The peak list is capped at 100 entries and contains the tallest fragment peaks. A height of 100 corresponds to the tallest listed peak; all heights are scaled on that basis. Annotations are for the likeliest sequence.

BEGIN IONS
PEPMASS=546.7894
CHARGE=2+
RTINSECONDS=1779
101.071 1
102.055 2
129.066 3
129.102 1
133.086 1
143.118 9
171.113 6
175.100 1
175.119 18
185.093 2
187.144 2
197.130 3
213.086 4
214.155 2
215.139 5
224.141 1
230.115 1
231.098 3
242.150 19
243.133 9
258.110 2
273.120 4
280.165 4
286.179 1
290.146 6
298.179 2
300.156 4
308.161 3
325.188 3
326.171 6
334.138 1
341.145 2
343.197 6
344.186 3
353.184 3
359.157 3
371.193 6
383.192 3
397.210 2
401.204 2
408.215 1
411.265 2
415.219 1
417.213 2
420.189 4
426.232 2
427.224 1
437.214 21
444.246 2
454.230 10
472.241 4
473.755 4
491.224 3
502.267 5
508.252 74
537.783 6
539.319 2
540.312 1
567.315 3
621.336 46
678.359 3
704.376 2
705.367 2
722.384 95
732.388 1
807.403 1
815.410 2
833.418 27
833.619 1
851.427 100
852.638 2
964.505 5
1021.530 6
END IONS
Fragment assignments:
175.119: y1
290.146: y2
437.214: y3
508.252: y4
621.336: y5
722.384: y6
851.427: y7
964.505: y8
1021.530: y9
129.066: b2
242.150: b3
371.193: b4
472.241: b5
273.120: y2-NH3
420.189: y3-NH3
491.224: y4-NH3
704.376: y6-H2O
833.418: y7-H2O
417.213: y7-H2O++
473.755: y8-H2O++
502.267: y9-H2O++
224.141: b3-H2O
353.184: b4-H2O
454.230: b5-H2O
567.315: b6-H2O
101.071: a2
214.155: a3
343.197: a4
444.246: a5
537.783: precursor-H2O++
143.118: internal-GI-CO
171.113: internal-GI
187.144: internal-TI-CO
197.130: internal-TI-H2O
213.086: internal-ET-H2O
215.139: internal-TI
231.098: internal-ET
243.133: internal-IE
300.156: internal-GIE
334.138: internal-AFD
401.204: internal-GIET
415.219: internal-ETIA
102.055: E immonium
Ranking:
1. AGIETIAFDR: very strong, 99%
Modified residues: none | Molecular formula: C48H77N13O16 | Error: +2.9 ppm | Backbone bonds with an ion: 9 of 9 | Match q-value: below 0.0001 | Protein: Large ribosomal subunit protein uL18 (rplR, F0RF08) | Protein positions: 85-94 | Organism: Cellulophaga lytica | Measured neutral mass: 1091.564 Da

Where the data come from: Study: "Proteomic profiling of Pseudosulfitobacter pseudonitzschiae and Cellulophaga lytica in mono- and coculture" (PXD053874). The study's record names Cellulophaga lytica and Pseudosulfitobacter pseudonitzschiae. The proteins had been digested by trypsin. The instrument in this experiment was Orbitrap Exploris 480; ions were fragmented by HCD.